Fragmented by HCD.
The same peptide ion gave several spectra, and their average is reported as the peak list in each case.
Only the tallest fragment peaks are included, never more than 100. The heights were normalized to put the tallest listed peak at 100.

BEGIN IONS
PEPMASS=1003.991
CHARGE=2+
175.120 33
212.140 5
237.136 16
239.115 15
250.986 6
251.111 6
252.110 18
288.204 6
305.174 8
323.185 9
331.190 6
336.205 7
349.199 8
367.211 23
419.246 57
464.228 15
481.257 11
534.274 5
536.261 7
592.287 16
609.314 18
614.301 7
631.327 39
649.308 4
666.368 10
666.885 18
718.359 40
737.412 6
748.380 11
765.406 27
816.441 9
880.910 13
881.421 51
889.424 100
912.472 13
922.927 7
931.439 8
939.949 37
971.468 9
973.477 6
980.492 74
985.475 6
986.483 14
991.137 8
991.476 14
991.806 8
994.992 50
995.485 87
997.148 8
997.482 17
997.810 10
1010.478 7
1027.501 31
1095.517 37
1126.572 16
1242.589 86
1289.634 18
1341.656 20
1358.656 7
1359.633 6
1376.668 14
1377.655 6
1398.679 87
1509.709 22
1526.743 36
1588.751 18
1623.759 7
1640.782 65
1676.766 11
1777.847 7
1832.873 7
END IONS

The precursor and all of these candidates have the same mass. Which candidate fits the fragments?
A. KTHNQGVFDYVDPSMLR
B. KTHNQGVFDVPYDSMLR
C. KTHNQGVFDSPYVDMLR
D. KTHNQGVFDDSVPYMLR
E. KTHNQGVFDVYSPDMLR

E, which is KTHNQGVFDVYSPDMLR. The matched b and y ions number 23 for A, 23 for B, 22 for C, 21 for D and 28 for E.

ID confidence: very strong
Marked peaks: 175.120 = y1+, 212.140 = b2-H2O+, 239.115 = internal-TH, 252.110 = internal-HN, 288.204 = y2+, 349.199 = b3-H2O+, 367.211 = b3+, 419.246 = y3+, 464.228 = b4-NH3+, 481.257 = b4+, 534.274 = y4+, 592.287 = b5-NH3+, 609.314 = b5+, 614.301 = y5-NH3+, 631.327 = y5+, 649.308 = b6-NH3+, 718.359 = y6+, 737.412 = a7+, 748.380 = b7-NH3+, 765.406 = b7+, 880.910 = y15-NH3++, 881.421 = y7+, 889.424 = y15++, 912.472 = b8+, 931.439 = y16-NH3++, 939.949 = y16++, 980.492 = y8+, 994.992 = prec-H2O++, 995.485 = prec-NH3++, 1010.478 = b9-NH3+, 1027.501 = b9+, 1095.517 = y9+, 1126.572 = b10+, 1242.589 = y10+, 1289.634 = b11+, 1341.656 = y11+, 1358.656 = b12-H2O+, 1359.633 = b12-NH3+, 1376.668 = b12+, 1377.655 = b12+ isotope, 1398.679 = y12+, 1509.709 = y13-NH3+, 1526.743 = y13+, 1588.751 = b14+, 1623.759 = y14-NH3+, 1640.782 = y14+, 1777.847 = y15+, 1832.873 = b16+